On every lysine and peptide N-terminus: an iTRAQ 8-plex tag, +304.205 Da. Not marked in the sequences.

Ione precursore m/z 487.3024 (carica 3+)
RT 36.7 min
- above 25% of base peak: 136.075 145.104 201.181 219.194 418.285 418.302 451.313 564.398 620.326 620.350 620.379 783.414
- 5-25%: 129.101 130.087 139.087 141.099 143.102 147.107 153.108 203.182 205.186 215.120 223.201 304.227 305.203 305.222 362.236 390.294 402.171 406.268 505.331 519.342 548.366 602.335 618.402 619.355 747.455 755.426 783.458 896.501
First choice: ISDYLLK
Confidence: 0.99
Alternatives: n/a
Modified residues: only the fixed ones; Calculated monoisotopic mass: 1458.8907 Da; Explained intensity: 50%; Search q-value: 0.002; Species: Thermococcus eurythermalis; Residues whose order the peaks leave open: none
Peak identities: y1+ = 451.313, y2+ = 564.398, b1+ = 418.302, b2+ = 505.331, b3+ = 620.350, b4+ = 783.414, b5+ = 896.501, b3-H2O+ = 602.335, a1+ = 390.294, a4+ = 755.426, immonium Y = 136.075

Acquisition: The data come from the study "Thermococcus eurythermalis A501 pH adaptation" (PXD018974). Sample: Thermococcus eurythermalis. Recorded for this sample: strain: A501; material: cells; medium: Thermococcales rich medium; time: mid-exponential phase; mixed conditions: pH 4, pH 7 (control), pH 9; genome: CP008887-CP008888. The digestion used trypsin. Note that the instrument was TripleTOF 5600.